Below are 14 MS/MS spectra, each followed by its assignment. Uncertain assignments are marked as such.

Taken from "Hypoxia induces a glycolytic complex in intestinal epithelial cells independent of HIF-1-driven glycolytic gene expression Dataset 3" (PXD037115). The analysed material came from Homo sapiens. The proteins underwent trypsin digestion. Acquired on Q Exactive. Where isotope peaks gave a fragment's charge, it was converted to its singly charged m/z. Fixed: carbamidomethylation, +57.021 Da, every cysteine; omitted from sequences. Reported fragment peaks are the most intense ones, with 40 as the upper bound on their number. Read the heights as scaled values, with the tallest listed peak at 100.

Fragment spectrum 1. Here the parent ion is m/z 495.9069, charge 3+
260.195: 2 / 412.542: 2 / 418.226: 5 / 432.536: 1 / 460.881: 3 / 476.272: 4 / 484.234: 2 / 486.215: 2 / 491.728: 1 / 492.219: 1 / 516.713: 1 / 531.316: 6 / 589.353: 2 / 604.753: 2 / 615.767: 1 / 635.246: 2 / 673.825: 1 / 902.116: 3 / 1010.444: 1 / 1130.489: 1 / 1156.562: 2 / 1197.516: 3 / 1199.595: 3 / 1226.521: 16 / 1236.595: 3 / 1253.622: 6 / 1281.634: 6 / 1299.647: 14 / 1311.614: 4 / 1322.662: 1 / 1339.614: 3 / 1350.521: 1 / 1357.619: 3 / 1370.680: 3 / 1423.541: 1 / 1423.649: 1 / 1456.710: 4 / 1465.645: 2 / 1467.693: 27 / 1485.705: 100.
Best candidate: DATSKDQLISELK + a calcium ion in place of two protons (+37.947 Da) (site open) [strong]
Matched peaks: 260.195 y2 +LK, 476.272 y4 +SE, 589.353 y5 +I, 1299.647 y11, 1370.680 y12 +A, 1010.444 b9, 1226.521 b11 +SE, 1339.614 b12 +L, 1281.634 y11-H2O, 486.215 b5-NH3, 604.753 b11-H2O^2, 1311.614 a12, 1485.705 precursor

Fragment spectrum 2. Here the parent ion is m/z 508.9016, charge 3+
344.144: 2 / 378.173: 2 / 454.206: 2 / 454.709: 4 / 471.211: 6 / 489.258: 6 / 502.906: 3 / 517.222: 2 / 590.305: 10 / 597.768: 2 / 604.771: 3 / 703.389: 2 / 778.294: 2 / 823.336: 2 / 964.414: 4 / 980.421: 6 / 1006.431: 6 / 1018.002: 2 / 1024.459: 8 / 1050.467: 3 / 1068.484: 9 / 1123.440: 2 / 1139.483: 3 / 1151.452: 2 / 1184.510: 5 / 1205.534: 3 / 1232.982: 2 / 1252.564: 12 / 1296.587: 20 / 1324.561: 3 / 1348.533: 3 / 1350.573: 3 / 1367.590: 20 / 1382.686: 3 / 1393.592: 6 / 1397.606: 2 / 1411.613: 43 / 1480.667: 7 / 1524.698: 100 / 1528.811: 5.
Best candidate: LDIDPETITWQR and a calcium ion in place of two protons (+37.947 Da), position not fixed by the fragments [strong]
Matched peaks: 489.258 y3 +WQR, 590.305 y4 +T, 703.389 y5 +I, 1068.484 y8 +PE[Cation:Ca]T, 1296.587 y10 +ID, 1411.613 y11 +D, 471.211 y11^3, 1350.573 b11, 1050.467 y8-H2O, 1393.592 y11-H2O, 502.906 precursor-H2O^3, 1524.698 precursor, 344.144 internal DID

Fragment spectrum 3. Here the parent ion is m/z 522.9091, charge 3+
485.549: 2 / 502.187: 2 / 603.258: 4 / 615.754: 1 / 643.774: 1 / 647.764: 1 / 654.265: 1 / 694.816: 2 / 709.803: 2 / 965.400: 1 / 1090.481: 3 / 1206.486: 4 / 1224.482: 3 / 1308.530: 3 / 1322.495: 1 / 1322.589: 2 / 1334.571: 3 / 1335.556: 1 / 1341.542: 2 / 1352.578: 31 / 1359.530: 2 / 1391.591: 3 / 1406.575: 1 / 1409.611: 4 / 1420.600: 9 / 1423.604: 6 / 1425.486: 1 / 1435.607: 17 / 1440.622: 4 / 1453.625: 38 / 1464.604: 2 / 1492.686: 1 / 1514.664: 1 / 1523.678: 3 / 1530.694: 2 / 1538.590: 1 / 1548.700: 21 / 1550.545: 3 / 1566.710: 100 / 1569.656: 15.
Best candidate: no peptide assigned

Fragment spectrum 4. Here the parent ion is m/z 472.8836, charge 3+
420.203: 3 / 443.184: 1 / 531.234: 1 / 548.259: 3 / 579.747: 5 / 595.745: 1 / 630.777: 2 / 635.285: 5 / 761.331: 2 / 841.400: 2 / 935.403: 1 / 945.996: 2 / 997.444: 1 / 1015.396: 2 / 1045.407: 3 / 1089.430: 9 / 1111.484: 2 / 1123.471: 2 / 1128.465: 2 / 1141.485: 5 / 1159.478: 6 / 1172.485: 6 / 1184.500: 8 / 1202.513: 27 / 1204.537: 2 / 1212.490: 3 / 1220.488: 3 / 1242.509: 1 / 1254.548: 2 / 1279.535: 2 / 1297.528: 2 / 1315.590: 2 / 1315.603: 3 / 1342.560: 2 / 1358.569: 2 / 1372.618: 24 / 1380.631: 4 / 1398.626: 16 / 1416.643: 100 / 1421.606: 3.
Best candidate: TIISLDTSQMNR with a calcium ion in place of two protons (+37.947 Da) (unlocalised) [strong]
Matched peaks: 420.203 y3 +MNR, 548.259 y4 +Q, 635.285 y5 +S, 1089.430 y9, 1202.513 y10 +I, 1315.603 y11 +I, 997.444 b9, 531.234 y4-NH3, 1184.500 y10-H2O, 1416.643 precursor

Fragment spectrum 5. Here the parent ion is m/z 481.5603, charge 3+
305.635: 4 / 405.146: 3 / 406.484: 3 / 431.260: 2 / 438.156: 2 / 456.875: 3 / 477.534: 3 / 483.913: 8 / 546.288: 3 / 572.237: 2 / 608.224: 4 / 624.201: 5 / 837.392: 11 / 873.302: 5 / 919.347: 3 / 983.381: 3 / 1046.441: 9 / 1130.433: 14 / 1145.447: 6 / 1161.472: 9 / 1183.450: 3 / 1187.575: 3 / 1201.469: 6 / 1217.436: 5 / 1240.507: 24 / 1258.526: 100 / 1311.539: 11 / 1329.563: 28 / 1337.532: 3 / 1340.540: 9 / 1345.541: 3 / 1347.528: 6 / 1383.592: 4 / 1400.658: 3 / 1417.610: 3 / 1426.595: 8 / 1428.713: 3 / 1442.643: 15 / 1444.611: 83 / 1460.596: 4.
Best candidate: LAPDYDALDVANK with a potassium ion in place of a proton (+37.956 Da) (unlocalised) [strong]
Matched peaks: 431.260 y4, 546.288 y5 +D, 1046.441 y9, 1161.472 y10 +D, 1258.526 y11 +P, 1329.563 y12 +A, 572.237 y10-H2O^2, 1240.507 y11-H2O, 1311.539 y12-H2O, 1442.643 precursor

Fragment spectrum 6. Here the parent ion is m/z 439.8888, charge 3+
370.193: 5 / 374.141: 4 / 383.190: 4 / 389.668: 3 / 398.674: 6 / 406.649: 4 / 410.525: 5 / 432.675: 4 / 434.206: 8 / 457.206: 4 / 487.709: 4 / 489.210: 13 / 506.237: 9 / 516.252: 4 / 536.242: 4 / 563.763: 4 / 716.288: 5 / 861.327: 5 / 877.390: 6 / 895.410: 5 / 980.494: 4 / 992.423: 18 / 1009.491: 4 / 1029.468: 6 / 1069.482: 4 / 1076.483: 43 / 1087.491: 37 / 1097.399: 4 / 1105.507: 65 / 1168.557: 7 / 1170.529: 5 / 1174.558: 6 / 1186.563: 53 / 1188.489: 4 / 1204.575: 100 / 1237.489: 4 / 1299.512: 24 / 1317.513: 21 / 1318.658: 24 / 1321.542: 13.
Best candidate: none found

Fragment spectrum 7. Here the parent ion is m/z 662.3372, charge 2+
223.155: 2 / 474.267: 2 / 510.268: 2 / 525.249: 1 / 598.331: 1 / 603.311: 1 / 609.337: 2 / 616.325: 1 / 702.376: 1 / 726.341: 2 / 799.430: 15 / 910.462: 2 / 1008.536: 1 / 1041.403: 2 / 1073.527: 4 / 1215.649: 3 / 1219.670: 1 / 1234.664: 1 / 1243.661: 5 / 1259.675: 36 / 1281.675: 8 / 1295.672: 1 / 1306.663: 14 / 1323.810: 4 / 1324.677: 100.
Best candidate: HIYAITDTAYR [strong]
Elemental formula: C60H90N16O18
Bond coverage: 4 of 10
Cleavage: one end was not made by the enzyme
Order not shown by the fragments: H1-I2, A4-I5, T6-D7, T8-R11
Matched peaks: 510.268 y4, 726.341 y6 +TD, 910.462 y8 +AI, 1073.527 y9 +Y, 598.331 b5, 223.155 a2

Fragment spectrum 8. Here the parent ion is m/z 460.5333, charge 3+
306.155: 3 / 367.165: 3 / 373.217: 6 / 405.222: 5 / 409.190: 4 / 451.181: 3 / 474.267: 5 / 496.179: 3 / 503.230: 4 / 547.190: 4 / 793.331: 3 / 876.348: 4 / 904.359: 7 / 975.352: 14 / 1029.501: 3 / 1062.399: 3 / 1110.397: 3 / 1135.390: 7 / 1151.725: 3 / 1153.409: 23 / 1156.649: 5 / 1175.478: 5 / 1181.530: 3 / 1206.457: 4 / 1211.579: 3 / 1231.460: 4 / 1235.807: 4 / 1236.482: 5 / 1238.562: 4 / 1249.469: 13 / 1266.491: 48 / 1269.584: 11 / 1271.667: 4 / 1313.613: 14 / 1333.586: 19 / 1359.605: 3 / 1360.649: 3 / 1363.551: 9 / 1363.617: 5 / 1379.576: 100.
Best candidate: none found

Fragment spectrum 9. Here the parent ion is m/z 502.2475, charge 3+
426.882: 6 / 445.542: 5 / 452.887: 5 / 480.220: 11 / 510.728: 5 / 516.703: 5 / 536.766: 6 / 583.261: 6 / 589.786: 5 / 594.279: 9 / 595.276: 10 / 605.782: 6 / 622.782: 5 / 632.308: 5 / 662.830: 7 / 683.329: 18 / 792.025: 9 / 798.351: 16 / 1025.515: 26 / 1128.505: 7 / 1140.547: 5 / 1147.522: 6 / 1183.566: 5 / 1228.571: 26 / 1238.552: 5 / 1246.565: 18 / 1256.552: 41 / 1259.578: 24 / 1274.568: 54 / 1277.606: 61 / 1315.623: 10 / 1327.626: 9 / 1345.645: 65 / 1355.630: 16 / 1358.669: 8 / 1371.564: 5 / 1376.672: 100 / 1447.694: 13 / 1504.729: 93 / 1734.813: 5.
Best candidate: GAVHDVKDVLDSVL with a calcium ion in place of two protons (+37.947 Da) (unlocalised) [strong]
Matched peaks: 798.351 y7, 1025.515 y9 +VK, 1140.547 y10 +D, 1277.606 y11 +H, 1376.672 y12 +V, 1447.694 y13 +A, 480.220 b5, 536.766 b10^2, 594.279 b11^2 +D, 1274.568 b12 +S, 1259.578 y11-H2O, 1358.669 y12-H2O, 1256.552 b12-H2O, 1355.630 b13-H2O, 1504.729 precursor

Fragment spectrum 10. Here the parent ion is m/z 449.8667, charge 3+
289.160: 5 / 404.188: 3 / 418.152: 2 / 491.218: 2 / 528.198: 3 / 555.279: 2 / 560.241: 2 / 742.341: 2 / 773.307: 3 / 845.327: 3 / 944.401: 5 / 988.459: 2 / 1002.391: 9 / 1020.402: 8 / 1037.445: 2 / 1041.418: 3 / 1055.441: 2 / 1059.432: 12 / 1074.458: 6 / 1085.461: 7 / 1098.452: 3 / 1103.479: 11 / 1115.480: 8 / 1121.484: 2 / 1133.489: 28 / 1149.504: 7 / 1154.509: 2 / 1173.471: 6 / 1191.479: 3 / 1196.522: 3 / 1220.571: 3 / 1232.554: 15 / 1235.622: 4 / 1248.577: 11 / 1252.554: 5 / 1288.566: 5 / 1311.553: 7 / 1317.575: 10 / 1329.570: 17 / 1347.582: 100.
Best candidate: unidentified

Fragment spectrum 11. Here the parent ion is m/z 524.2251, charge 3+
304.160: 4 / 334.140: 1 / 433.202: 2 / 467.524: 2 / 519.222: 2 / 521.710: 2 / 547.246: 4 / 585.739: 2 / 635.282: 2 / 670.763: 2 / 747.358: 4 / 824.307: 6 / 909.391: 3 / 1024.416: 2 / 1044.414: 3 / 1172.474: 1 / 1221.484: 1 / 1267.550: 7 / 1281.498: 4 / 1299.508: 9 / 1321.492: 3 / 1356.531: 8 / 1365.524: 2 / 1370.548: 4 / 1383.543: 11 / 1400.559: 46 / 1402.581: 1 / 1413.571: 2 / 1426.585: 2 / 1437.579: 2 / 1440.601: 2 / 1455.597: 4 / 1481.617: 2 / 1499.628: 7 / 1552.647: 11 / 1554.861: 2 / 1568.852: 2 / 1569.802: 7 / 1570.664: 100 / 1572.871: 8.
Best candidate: AVTEQGAELSNEER, carrying a calcium ion in place of two protons (+37.947 Da) at an undetermined site [strong]
Matched peaks: 304.160 y2 +ER, 433.202 y3 +E, 547.246 y4 +N, 747.358 y6 +LS, 521.710 y9^2 +GAE[Cation:Ca], 585.739 y10^2 +Q, 1299.508 y11 +E, 1400.559 y12 +T, 467.524 y12^3, 1499.628 y13 +V, 824.307 b8, 1024.416 b10 +LS, 1281.498 y11-H2O, 1383.543 y12-NH3, 1481.617 y13-H2O, 1570.664 precursor

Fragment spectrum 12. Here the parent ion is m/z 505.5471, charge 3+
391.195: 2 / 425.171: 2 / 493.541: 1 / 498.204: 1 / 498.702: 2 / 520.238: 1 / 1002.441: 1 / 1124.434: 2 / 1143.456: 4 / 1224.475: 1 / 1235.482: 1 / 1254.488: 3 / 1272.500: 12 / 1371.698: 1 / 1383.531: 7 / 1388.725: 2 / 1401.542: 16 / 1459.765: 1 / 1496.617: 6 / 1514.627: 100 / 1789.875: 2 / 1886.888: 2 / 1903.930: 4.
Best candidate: LEEAEKAADESER with a calcium ion in place of two protons (+37.947 Da); the site is not settled [weak]
Matched peaks: 391.195 y3 +SER, 520.238 y4 +E, 1143.456 y10, 1272.500 y11 +E, 1401.542 y12 +E, 498.204 b9^2, 1124.434 b10 +E, 1254.488 y11-H2O, 1383.531 y12-H2O, 1514.627 precursor

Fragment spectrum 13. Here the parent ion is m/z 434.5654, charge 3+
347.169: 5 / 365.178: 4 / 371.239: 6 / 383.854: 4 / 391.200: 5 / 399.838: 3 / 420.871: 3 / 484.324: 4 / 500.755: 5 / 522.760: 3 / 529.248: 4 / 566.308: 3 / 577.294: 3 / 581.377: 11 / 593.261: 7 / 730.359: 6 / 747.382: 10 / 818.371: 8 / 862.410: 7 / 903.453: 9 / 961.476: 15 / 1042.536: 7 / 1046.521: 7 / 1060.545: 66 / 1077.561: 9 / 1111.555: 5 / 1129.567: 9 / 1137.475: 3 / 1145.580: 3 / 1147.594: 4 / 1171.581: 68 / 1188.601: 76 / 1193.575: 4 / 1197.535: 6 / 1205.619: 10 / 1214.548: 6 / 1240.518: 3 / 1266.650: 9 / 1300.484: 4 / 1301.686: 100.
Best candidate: LQVVDQPLPVR and a calcium ion in place of two protons (+37.947 Da), position not fixed by the fragments [strong]
Matched peaks: 371.239 y3 +PVR, 484.324 y4 +L, 581.377 y5 +P, 862.410 y7 +D[Cation:Ca]Q, 961.476 y8 +V, 1060.545 y9 +V, 1188.601 y10 +Q, 593.261 b5, 818.371 b7 +QP, 1042.536 y9-H2O, 1171.581 y10-NH3, 1301.686 precursor

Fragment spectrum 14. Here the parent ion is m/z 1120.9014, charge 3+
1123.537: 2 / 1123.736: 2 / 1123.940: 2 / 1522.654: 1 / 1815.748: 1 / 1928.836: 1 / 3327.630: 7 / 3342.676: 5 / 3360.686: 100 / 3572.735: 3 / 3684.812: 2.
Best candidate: EQQNAFYEILHLPNLTEEQRN[Deamidated]GFIQSLK [very weak]; else EQQNAFYEILHLPNLTEEQRNGFIQSLK isolated at M+1 [very weak]
Matched peaks, assuming the first: 3360.686 precursor